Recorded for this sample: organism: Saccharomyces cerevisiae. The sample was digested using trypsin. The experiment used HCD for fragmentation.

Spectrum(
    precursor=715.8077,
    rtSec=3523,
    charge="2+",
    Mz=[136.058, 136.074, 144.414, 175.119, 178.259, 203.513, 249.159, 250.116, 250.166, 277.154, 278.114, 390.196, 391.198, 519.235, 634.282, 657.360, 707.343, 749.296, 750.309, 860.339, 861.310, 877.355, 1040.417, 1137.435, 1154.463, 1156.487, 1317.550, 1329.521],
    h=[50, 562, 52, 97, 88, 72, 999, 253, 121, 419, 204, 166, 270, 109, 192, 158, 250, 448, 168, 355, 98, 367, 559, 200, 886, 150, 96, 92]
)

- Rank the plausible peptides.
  {"LYNYQDDENEK": "99%"}

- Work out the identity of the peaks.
  136.074: Imm-Y
249.159: a2
277.154: b2
278.114: int(YN)
390.196: y3
391.198: b3
749.296: y6
877.355: y7
1040.417: y8
1154.463: y9

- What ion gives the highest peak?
  At m/z 249.159 the ion is a2, which denotes the first 2 residues (LY), charge 1+, minus CO.

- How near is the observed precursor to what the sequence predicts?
  The expected m/z is 715.8072, making the error +0.8 ppm.

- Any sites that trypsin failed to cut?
  Zero missed sites.

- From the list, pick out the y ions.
  y3, y6, y7, y8 and y9.